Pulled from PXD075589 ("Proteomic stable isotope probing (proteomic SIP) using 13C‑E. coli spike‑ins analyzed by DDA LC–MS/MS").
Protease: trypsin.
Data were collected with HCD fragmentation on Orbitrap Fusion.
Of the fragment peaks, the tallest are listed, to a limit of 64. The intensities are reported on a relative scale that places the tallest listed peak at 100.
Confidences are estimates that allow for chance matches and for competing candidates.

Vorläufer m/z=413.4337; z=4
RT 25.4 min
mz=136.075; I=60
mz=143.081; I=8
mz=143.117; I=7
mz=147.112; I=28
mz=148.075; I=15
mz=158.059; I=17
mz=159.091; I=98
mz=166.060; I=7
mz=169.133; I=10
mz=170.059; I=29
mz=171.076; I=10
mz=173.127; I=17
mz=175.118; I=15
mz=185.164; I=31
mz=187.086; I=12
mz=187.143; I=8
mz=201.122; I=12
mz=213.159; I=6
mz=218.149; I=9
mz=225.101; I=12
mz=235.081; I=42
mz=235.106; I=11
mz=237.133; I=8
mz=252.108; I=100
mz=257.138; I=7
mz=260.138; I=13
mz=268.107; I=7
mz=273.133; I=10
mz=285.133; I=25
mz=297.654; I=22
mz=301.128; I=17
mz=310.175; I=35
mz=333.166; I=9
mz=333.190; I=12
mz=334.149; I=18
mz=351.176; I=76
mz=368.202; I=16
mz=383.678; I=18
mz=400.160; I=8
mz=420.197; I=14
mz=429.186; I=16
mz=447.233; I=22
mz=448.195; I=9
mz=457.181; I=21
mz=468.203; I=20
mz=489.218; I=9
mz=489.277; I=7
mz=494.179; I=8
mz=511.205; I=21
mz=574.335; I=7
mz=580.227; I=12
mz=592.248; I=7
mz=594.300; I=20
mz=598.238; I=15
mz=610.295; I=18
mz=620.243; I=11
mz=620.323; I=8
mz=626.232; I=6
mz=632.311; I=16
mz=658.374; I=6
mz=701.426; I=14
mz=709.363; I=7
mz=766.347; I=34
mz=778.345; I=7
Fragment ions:
mz,ion
136.08,imm. Y
147.11,y1
159.09,imm. W
235.08,b2-17
237.13,internal HV
252.11,b2
257.14,internal FH-28
273.13,internal HY-28
285.13,internal FH
297.65,y4^2+
301.13,internal HY
310.18,y2
333.17,b3-18
334.15,b3-17
351.18,b3
383.68,y6^2+
400.16,internal DFH
447.23,y3
448.20,internal FHY
457.18,internal GDFH
468.20,y7-17^2+
494.18,b4-17
511.21,b4
580.23,b5-18
594.30,y4
598.24,b5
766.35,y6
Suggested sequence: NHVC[+57.0215]STWGDFHYK
Certainty: almost certain, 99%
Measured neutral mass: 1649.706 Da
Order not shown by the fragments: N1-H2, T6-W7, G8-D9